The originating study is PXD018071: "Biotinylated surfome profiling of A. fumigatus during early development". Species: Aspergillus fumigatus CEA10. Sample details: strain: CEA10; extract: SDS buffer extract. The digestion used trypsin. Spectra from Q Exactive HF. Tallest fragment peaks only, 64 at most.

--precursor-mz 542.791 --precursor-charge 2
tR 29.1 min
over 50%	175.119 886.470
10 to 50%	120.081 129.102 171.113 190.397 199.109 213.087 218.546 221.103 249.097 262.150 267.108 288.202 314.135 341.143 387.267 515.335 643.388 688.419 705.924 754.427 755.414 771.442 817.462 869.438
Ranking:
1) TPDQQQVLR: 99%
Elemental formula: C45H77N15O16; Theoretical neutral mass: 1083.5673 Da; Intensity explained: 62%; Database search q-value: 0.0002; Protein: Non-specific serine/threonine protein kinase (KXV57_005263, A0A9P8NI04); Taxon: Aspergillus fumigatus; Observed mass: 1083.567 Da; Stretches of unproven order: T1-P2
Annotation: 175.119: y1, 288.202: y2, 387.267: y3, 515.335: y4, 643.388: y5, 771.442: y6, 886.470: y7, 199.109: b2, 314.135: b3, 754.427: y6-NH3, 869.438: y7-NH3, 171.113: a2, 213.087: int. PD, 341.143: int. PDQ